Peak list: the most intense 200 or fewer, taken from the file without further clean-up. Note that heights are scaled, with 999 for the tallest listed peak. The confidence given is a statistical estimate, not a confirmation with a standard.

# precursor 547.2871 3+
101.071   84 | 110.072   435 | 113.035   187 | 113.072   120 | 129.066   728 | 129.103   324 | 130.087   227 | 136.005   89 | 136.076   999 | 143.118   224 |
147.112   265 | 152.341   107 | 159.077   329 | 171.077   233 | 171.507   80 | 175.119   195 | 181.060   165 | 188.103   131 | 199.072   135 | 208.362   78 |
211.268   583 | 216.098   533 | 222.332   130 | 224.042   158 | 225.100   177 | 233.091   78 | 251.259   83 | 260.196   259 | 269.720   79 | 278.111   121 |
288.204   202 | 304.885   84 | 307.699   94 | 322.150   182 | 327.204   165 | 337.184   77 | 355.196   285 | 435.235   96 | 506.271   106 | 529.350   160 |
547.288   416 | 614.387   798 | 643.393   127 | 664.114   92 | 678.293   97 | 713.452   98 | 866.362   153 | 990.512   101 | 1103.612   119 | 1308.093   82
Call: TNPSHIAASM[+15.9949]PGTVIK (fairly high, 90%)
Monoisotopic mass: 1638.8399 Da | Precursor error: -0.3 ppm | From protein: Pyruvate carboxylase (pyc, Q9KWU4) | Location: 1075-1090 | Protein's organism: Bacillus subtilis | Observed mass: 1638.839 Da
Matched peaks: y1 = 147.112 | y2 = 260.196 | y6 = 614.387 | y6++ = 307.699 | y11 = 1103.612 | b2 = 216.098 | y1-H2O = 129.103 | y1-NH3 = 130.087 | b2-NH3 = 199.072 | a2 = 188.103 | precursor+++ = 547.288 | internal PSH = 322.150 | internal PGTV = 355.196 | internal PSHI = 435.235 | internal PSHIA = 506.271 | immonium H = 110.072

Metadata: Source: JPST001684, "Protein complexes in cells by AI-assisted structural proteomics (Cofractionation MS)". The specimen is from Bacillus subtilis subsp. subtilis str. 168. Conditions of this sample: strain: 168. The proteins had been digested by trypsin. Instrument for these spectra: Q Exactive.